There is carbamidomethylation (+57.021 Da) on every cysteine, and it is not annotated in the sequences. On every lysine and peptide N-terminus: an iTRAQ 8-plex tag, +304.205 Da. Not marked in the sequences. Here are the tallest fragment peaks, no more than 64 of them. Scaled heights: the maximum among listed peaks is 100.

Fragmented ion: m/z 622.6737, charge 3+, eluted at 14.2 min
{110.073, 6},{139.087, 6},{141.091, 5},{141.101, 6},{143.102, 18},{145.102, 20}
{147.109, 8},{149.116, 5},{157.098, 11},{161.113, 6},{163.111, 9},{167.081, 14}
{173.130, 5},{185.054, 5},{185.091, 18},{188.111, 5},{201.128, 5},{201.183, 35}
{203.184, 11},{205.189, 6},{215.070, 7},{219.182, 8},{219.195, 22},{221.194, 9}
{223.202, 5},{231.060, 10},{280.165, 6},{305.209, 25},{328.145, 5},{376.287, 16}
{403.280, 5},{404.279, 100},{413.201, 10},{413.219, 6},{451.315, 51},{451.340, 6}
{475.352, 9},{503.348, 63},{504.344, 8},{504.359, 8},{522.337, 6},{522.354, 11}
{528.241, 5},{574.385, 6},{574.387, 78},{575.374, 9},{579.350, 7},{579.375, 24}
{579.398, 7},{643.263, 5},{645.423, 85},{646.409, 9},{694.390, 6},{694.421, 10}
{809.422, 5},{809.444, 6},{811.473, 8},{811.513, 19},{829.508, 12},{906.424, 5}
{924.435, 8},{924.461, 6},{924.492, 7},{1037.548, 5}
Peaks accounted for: y1 (451.315); y2 (522.354); y3 (579.375); y5 (809.422); y6 (924.461); y7 (1037.548); b1 (404.279); b2 (503.348); b3 (574.387); b4 (645.423); b6 (829.508); y2-H2O (504.344); a1 (376.287); a2 (475.352); int(PS-CO) (157.098); int(PS-H2O) (167.081); int(PS) (185.091); int(DD) (231.060); int(PSID) (413.201)
ID: VVAAPSIDDDGAK (0.99)
PTMs: only the fixed ones
Molecular formula: C67[13C]14H136N20[15N]2O27
Calculated monoisotopic mass: 1865.0356 Da
Precursor mass error: -19.4 ppm
Cleavages seen: 10 of 12
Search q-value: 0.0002
Protein match: Patellin-3 (Ahy_A03g012295, A0A445DT01)
Protein positions: 139-151
Species: Arachis hypogaea
Neutral mass: 1864.999 Da
Residues the ladder does not order: P5-S6

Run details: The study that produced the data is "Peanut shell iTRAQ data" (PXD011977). In terms of species, the sample is from Arachis hypogaea. Conditions of this sample: run type: fraction series; material: shell; extract: high-pH reversed-phase peptide fraction; itraq channels: mixed treatment conditions. The protein sample was treated with trypsin for digestion. Acquisition instrument: TripleTOF 5600.